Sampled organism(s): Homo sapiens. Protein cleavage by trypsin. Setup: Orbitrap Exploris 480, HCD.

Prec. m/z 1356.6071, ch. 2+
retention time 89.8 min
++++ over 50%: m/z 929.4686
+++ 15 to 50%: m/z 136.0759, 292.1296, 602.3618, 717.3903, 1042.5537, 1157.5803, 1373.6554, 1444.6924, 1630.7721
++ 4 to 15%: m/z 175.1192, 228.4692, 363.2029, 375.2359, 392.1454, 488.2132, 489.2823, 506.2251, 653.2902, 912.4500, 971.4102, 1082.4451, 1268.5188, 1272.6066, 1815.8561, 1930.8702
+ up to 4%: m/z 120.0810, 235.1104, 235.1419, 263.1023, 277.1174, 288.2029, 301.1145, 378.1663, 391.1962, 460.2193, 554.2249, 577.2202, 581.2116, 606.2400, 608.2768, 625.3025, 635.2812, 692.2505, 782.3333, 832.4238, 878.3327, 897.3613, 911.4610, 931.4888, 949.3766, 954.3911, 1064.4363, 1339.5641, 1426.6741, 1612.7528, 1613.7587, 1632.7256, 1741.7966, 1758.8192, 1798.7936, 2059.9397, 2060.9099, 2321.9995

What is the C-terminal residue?
Arginine, R.

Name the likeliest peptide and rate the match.
  AGYVDFEN[+0.9840]GQWATDDIPDDLNSIR	99%

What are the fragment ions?
mz,ion
120.0810,immonium F
136.0759,immonium Y
175.1192,y1
263.1023,int(DF)
277.1174,int(FE)
288.2029,y2
292.1296,b3
301.1145,int(N[+0.9840]GQ)
363.2029,a4
375.2359,y3
378.1663,int(YVD)
391.1962,b4
392.1454,int(DFE)
488.2132,b5-H2O
489.2823,y4
506.2251,b5
602.3618,y5
625.3025,a6
635.2812,b6-H2O
653.2902,b6
717.3903,y6
782.3333,b7
832.4238,y7
897.3613,b8
911.4610,y8-H2O
912.4500,y8-NH3
929.4686,y8
954.3911,b9
1042.5537,y9
1064.4363,b10-H2O
1082.4451,b10
1157.5803,y10
1268.5188,b11
1272.6066,y11
1339.5641,b12
1373.6554,y12
1426.6741,y13-H2O
1444.6924,y13
1612.7528,y14-H2O
1613.7587,y14-NH3
1630.7721,y14
1741.7966,y15-NH3
1758.8192,y15
1815.8561,y16
1930.8702,y17
2059.9397,y18
2321.9995,y20

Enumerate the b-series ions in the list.
b3, b4, b5, b6, b7, b8, b9, b10, b11 and b12.